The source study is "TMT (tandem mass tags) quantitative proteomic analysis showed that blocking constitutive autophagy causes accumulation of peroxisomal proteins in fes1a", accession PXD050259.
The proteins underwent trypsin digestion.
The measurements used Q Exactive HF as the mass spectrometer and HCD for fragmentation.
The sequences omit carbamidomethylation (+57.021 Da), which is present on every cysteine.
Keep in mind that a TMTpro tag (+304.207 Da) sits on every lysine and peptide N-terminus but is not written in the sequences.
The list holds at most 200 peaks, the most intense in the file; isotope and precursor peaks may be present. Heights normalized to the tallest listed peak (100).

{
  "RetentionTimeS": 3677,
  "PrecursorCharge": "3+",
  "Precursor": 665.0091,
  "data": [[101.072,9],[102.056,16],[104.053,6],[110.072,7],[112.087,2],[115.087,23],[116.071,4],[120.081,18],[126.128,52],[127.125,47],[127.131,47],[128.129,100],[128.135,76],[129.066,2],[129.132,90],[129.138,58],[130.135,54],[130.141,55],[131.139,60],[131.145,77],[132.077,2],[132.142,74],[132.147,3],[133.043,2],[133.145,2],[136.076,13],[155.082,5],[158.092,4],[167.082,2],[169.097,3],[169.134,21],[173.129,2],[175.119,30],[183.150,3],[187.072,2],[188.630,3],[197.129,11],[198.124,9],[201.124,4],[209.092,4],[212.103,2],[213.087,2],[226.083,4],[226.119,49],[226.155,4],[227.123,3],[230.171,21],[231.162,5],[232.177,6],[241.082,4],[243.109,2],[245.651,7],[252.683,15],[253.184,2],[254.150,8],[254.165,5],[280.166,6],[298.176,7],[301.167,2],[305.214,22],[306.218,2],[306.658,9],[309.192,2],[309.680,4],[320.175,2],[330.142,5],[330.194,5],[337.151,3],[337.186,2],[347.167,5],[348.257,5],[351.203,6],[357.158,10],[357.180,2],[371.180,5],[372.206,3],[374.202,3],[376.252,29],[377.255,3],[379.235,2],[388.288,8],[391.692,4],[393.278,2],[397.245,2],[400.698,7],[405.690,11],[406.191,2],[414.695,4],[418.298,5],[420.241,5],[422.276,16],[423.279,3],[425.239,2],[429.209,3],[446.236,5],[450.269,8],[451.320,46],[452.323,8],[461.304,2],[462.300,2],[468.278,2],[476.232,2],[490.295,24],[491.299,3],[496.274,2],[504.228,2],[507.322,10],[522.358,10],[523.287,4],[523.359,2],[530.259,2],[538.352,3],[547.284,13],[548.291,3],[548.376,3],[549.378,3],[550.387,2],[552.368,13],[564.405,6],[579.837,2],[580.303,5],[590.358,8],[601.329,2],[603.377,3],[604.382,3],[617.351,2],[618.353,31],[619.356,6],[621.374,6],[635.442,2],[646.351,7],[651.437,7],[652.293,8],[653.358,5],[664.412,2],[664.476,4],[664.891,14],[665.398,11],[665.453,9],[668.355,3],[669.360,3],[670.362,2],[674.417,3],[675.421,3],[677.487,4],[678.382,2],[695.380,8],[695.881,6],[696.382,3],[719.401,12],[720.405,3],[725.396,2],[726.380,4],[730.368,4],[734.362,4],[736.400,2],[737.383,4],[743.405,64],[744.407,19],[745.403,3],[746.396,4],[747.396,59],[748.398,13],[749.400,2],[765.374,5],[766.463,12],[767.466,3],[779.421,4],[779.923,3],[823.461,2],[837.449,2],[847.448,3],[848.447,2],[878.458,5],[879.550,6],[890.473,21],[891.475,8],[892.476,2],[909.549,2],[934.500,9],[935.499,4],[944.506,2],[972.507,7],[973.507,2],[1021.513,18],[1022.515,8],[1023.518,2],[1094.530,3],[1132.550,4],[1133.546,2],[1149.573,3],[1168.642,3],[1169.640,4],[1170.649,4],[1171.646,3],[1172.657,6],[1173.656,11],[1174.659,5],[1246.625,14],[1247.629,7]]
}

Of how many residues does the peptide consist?
15 amino acid residues.

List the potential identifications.
ANQEPQMFPVTVGDR (prob. 99%)

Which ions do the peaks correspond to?
imm. Q 101.07, imm. E 102.06, imm. M 104.05, imm. R-NH3 112.09, imm. F 120.08, reporter 126.13, reporter 127.13, reporter 127.13, reporter 128.13, reporter 128.14, reporter 129.13, reporter 129.14, reporter 130.14, reporter 130.14, reporter 131.14, reporter 131.15, reporter 132.14, reporter 132.15, reporter 133.15, y1-NH3 158.09, y1 175.12, internal PVT-H2O 280.17, internal PVT 298.18, intact tag 305.21, intact tag isotope 306.22, y3-NH3 330.14, y3 347.17, a1 348.26, internal PQM 357.16, y7^2+ 372.21, b1 376.25, b1 isotope 377.26, internal PVTV 397.25, y4-NH3 429.21, y4 446.24, a2 462.30, b2 490.30, b2 isotope 491.30, internal PQMF 504.23, y5-NH3 530.26, y5 547.28, y5 isotope 548.29, a3 590.36, b3-NH3 601.33, b3 618.35, b3 isotope 619.36, y6 646.35, a4 719.40, a4 isotope 720.41, y7-H2O 725.40, y7-NH3 726.38, b4-NH3 730.37, y7 743.41, y7 isotope 744.41, b4 747.40, b4 isotope 748.40, b4 2nd isotope 749.40, y8 890.47, y8 isotope 891.48, y8 2nd isotope 892.48, a6 944.51, b6 972.51, b6 isotope 973.51, y9 1021.51, y9 isotope 1022.52, y9 2nd isotope 1023.52, y10-NH3 1132.55, y10-NH3 isotope 1133.55, y10 1149.57, y11 1246.63, y11 isotope 1247.63

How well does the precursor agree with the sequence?
Computed m/z 665.0093, giving -0.2 ppm error.

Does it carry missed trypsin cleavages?
None were missed.

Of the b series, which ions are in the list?
b1, b2, b3, b4 and b6.